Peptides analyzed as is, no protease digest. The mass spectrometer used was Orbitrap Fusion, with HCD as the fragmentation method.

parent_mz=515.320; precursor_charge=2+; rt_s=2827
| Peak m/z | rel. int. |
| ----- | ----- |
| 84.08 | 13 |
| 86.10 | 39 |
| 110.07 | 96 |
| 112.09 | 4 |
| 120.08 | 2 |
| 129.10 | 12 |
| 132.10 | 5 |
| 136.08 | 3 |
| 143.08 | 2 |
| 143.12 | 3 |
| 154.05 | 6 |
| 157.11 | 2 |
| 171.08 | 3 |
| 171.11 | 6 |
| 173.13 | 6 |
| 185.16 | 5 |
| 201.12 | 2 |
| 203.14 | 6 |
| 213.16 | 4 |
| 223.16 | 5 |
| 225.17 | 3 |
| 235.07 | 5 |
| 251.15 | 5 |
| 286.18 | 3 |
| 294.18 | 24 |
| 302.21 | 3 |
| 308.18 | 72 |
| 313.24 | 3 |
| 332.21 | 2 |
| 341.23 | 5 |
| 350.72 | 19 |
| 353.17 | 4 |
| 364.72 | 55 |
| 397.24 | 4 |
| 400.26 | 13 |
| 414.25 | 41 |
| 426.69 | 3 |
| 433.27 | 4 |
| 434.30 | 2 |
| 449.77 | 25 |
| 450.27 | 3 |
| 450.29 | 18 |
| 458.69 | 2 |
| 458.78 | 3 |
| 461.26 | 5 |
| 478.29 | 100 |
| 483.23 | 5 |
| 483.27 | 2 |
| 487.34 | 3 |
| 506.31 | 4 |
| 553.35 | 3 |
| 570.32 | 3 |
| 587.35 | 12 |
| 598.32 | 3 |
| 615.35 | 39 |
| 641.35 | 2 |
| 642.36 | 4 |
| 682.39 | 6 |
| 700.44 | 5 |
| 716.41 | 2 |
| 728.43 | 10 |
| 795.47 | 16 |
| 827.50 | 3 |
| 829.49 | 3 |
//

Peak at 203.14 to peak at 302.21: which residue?
The two peaks differ by 99.07; this matches valine (V), residue mass 99.07.

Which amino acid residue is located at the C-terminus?
L/I, that is, leucine or isoleucine.

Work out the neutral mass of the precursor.
(m/z − 1.00728) × 2 = 1028.625 Da.

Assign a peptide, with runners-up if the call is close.
RLAHHLVAL [99%]

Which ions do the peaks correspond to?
{"86.10": "Imm-L/I", "110.07": "Imm-H", "112.09": "Imm-R-NH3", "132.10": "y1+", "143.12": "internal VA-CO", "171.11": "internal VA", "185.16": "internal LV-CO", "203.14": "y2+", "213.16": "internal LV", "223.16": "internal HL-CO", "251.15": "internal HL", "302.21": "y3+", "308.18": "b5++", "313.24": "a3+", "341.23": "b3+", "364.72": "b6++", "414.25": "b7++", "449.77": "b8++", "450.29": "a4+", "461.26": "b4-NH3+", "478.29": "b4+", "506.31": "p-H2O++", "587.35": "a5+", "598.32": "b5-NH3+", "615.35": "b5+", "700.44": "a6+", "728.43": "b6+", "827.50": "b7+"}

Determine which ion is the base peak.
The ion b4+ gives the peak at m/z 478.29; it corresponds to the first 4 residues (RLAH), charge 1+.

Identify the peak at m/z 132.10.
The peak at m/z 132.10 is assigned to y1+, which represents the last residue (L), charge 1+.